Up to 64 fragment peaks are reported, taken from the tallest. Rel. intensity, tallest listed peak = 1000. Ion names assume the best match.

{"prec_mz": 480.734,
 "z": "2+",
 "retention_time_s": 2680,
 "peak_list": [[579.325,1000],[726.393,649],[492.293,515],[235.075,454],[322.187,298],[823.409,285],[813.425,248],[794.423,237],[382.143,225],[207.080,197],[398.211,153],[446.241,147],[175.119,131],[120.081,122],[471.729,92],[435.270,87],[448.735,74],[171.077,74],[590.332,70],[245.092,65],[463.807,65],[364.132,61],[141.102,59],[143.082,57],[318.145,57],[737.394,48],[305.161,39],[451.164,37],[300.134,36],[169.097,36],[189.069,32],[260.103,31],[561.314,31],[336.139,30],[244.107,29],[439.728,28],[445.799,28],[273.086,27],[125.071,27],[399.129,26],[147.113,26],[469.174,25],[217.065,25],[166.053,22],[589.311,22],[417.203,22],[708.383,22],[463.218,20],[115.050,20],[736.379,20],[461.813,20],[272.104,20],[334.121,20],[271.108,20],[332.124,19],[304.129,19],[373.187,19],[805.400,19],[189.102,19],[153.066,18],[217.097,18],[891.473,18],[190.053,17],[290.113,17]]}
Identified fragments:
579.325: y5
726.393: y6
492.293: y4
235.075: b2
322.187: y2
813.425: y7
382.143: b3
207.080: a2
398.211: y7-H2O²⁺
175.119: y1
120.081: immonium F
471.729: prec-H2O²⁺
435.270: y3
448.735: prec-CH4SO²⁺
171.077: b2-CH4SO
364.132: b3-H2O
318.145: b3-CH4SO
305.161: y2-NH3
451.164: b4-H2O
561.314: y5-H2O
469.174: b4
217.065: b2-H2O
708.383: y6-H2O
Putative peptide: M(+15.99)SFSGIFR, probability 0.99
Modified residues: oxidation on M1; Molecular formula: C43H65N11O12S; Calculated mass: 959.4535 Da; Intensity explained: 72%; Species: Homo sapiens; Neutral mass: 959.453 Da; Residues the ladder does not order: none

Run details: The biological source of the sample is Homo sapiens. Digestion: trypsin. Fragmentation was carried out by HCD.